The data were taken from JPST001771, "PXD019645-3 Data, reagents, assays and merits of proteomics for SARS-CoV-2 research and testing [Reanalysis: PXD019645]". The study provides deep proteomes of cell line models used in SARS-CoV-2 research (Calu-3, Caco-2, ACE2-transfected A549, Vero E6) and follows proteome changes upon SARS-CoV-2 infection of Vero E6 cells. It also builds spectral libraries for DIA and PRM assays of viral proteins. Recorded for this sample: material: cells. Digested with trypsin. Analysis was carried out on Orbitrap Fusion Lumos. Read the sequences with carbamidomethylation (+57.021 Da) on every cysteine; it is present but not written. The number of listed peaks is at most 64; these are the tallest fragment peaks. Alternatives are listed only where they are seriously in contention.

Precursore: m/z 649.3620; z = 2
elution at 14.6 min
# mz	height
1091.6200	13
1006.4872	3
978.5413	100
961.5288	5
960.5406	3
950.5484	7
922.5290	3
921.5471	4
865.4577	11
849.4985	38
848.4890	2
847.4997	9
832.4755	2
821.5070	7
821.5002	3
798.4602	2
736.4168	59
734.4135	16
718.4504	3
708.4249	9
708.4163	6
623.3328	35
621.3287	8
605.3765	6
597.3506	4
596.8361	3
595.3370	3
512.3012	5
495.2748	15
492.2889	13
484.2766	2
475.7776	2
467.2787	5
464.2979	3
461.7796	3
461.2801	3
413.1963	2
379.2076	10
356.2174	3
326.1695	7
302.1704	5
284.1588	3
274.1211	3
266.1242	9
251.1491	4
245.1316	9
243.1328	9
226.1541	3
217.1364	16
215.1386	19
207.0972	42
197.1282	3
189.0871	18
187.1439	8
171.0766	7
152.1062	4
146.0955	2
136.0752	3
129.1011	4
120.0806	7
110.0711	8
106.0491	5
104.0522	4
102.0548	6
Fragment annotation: y(1) = 106.0491 | y(2) = 207.0972 | b(2) = 245.1316 | b(4) = 495.2748 | b(5) = 623.3328 | b(6) = 736.4168 | b(7) = 849.4985 | b(8) = 978.5413 | b(9) = 1091.6200 | b(10)^2 = 596.8361 | y(2)-18 = 189.0871 | y(3)-18 = 302.1704 | b(7)-17 = 832.4755 | b(8)-18 = 960.5406 | a(2) = 217.1364 | a(4) = 467.2787 | a(5) = 595.3370 | a(6) = 708.4249 | a(7) = 821.5070 | a(8) = 950.5484 | internal-LT-28 = 187.1439 | internal-LT-18 = 197.1282 | internal-LT = 215.1386 | internal-LE = 243.1328 | internal-LH = 251.1491 | internal-HQ = 266.1242 | internal-LLE = 356.2174 | internal-LHQ = 379.2076 | internal-QLLE = 484.2766 | internal-ILHQ = 492.2889 | Imm-E = 102.0548 | Imm-M = 104.0522 | Imm-H = 110.0711
Match: MILHQLLELTS - 0.99
Modifications: none; Formula: C58H100N14O17S; Monoisotopic mass: 1296.7112 Da; Backbone bonds with an ion: 8 of 10; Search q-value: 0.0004; Stretches of unproven order: M1-I2, L3-H4